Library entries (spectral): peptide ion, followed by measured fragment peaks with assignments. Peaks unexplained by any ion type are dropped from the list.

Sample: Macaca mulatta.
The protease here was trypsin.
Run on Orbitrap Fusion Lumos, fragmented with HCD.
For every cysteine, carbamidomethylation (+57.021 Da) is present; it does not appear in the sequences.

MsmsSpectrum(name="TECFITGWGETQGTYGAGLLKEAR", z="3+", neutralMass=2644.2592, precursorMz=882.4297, mz=[159.092, 175.119, 203.103, 231.098, 246.157, 280.112, 290.082, 308.106, 375.199, 391.129, 503.296, 538.202, 616.375, 732.899, 786.480, 816.927, 825.928, 857.522, 914.542, 918.962, 938.461, 947.477, 989.490, 998.000, 1054.542, 1077.605, 1128.072, 1178.668, 1208.087, 1235.678, 1363.724, 1464.776, 1650.836], relInt=[14, 18, 29, 40, 22, 38, 11, 35, 13, 51, 12, 23, 22, 15, 31, 14, 40, 14, 52, 26, 16, 68, 16, 100, 43, 43, 16, 21, 21, 65, 23, 38, 23], annotation=["Imm-W", "y(1)", "a(2)", "b(2)", "y(2)", "internal CF-CO", "internal EC", "internal CF", "y(3)", "b(3)", "y(4)", "b(4)", "y(5)", "y(14)++", "y(7)", "y(16)-H2O++", "y(16)++", "y(8)", "y(9)", "y(17)++", "y(18)-H2O++", "y(18)++", "y(19)-NH3++", "y(19)++", "y(20)++", "y(10)", "y(21)++", "y(11)", "y(22)++", "y(12)", "y(13)", "y(14)", "y(16)"])
Certainty: 0.99